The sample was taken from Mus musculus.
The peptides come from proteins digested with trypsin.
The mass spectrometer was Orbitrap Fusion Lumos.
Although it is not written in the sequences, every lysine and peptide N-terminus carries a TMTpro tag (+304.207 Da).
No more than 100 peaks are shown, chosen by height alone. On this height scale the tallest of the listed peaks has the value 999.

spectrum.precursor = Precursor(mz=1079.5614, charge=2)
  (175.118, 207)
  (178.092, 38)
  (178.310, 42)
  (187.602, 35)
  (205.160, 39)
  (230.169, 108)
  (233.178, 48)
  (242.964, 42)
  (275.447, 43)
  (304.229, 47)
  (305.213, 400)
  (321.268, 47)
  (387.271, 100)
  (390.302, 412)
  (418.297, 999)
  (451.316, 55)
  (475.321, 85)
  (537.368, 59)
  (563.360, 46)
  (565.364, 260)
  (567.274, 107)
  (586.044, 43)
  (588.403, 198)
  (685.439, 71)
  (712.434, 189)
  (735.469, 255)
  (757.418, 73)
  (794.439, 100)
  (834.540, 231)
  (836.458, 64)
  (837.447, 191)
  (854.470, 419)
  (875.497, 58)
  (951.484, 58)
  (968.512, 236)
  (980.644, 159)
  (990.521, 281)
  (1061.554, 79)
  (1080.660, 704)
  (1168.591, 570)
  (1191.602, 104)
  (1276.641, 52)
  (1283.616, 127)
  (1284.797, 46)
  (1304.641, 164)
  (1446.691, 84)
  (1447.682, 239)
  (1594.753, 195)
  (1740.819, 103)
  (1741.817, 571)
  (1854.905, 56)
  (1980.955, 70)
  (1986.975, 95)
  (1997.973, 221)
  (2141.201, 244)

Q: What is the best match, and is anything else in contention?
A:
1) IFFYDAENPPGSEVLR	99%

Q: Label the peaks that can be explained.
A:
175.12 y1
305.21 intact tag
387.27 y3
390.30 a1
418.30 b1
537.37 a2
565.36 b2
567.27 internal PPGSEV
712.43 b3
757.42 y7
836.46 y8-H2O
837.45 y8-NH3
854.47 y8
875.50 b4
951.48 y9-NH3
968.51 y9
990.52 b5
1061.55 b6
1168.59 y11
1276.64 a8
1283.62 y12
1304.64 b8
1446.69 y13
1740.82 y15

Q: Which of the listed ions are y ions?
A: y1, y3, y7, y8, y9, y11, y12, y13 and y15.